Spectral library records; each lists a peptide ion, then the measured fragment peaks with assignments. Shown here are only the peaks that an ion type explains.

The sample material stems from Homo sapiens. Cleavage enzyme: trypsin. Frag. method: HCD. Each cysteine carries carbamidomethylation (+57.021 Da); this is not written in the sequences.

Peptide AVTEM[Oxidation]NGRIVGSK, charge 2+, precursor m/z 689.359
129.103	19	y1-H2O
143.118	100	a2
147.113	24	y1
171.112	59	b2
203.104	11	internal TE-CO
231.099	10	internal TE
234.145	17	y2
254.152	11	b3-H2O
272.159	27	b3
291.166	44	y3
383.197	8	b4-H2O
390.237	12	y4
830.487	26	y8
977.523	31	y9
1106.569	23	y10
1143.614	34	y11-CH4SO
1207.606	61	y11
Confidence: 0.99

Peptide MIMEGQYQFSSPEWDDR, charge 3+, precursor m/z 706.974
120.082	56	immonium F
136.077	61	immonium Y
175.120	42	y1
186.089	7	internal GQ
199.110	13	internal PE-CO
217.139	92	a2
227.105	16	internal PE
245.134	43	b2
261.093	18	internal ME
290.149	65	y2
292.131	22	internal QY
318.115	7	internal MEG
376.179	7	b3
405.176	14	y3
409.182	43	y6²⁺
446.174	5	internal MEGQ
528.216	5	internal PEWD
591.257	39	y4
690.307	29	b6
702.288	6	y5-H2O
720.299	26	y5
817.355	100	y6
853.363	5	b7
904.389	29	y7
981.417	8	b8
991.420	35	y8
1138.492	17	y9
Confidence: 0.99

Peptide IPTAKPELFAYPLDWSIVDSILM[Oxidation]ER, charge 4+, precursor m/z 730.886
211.144	11	b2
326.171	71	internal PLD
387.199	11	y3-CH4SO
451.198	24	y3
489.234	10	internal YPLD
500.283	32	y4-CH4SO
511.323	9	b5
512.249	9	internal PLDW
534.808	10	b10²⁺
564.282	65	y4
613.371	11	y5-CH4SO
616.342	17	b11²⁺
677.364	20	y5
700.402	35	y6-CH4SO
721.359	9	internal PELFAY
764.398	52	y6
778.922	14	b14²⁺
779.421	18	b14²⁺ 13C
815.425	59	y7-CH4SO
879.426	100	y7
906.468	12	b16-H2O²⁺
914.495	57	y8-CH4SO
978.493	84	y8
1027.573	13	y9-CH4SO
1068.612	33	b10
1091.581	20	y9
1114.606	10	y10-CH4SO
1178.610	12	y10
1231.672	83	b11
1556.824	10	b14
Confidence: 0.99